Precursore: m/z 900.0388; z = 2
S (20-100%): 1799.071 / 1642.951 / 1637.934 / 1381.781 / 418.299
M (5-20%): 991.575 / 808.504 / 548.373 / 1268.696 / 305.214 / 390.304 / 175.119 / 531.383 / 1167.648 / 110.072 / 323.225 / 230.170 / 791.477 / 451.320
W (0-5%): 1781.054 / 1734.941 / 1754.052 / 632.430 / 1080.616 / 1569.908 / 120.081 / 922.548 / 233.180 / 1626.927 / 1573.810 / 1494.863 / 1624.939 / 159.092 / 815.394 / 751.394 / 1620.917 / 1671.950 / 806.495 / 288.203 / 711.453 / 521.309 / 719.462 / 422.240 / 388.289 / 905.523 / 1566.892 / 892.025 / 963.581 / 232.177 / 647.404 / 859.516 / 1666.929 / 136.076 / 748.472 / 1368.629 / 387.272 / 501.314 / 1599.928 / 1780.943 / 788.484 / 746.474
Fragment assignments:
ion	m/z
y1	175.119
y2	288.203
y3	387.272
y4	501.314
y6	711.453
y7	808.504
y8	922.548
y10	1080.616
y11	1167.648
y12	1268.696
y13	1381.781
b1	418.299
b2	531.383
b3	632.430
b4	719.462
b5	806.495
b7	991.575
y7-NH3	791.477
y8-NH3	905.523
b5-H2O	788.484
b6-H2O	859.516
a1	390.304
a7	963.581
p	1799.071
int(NPPL)	422.240
int(PPLNV)	521.309
cleaved tag	305.214
Proposed peptide: [TMTpro]-ILTSSANPPLNVLR
Posterior probability: 99%
Also possible: none
Elemental formula: C74[13C]7H140N20[15N]2O23
Precursor mass error: -0.4 ppm
Share of listed intensity explained: 58%
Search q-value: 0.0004
Observed mass: 1798.063 Da

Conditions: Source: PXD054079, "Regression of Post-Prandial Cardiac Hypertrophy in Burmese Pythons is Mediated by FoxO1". This sample is of Python bivittatus origin. Recorded for this sample: material: heart ventricle tissue; mixed: pooled feeding timepoints (TMT multiplex). Enzyme used for proteolysis: trypsin. The measurements were made on Q Exactive HF-X. Fragments with a clear isotope pattern were recalculated as singly charged ions.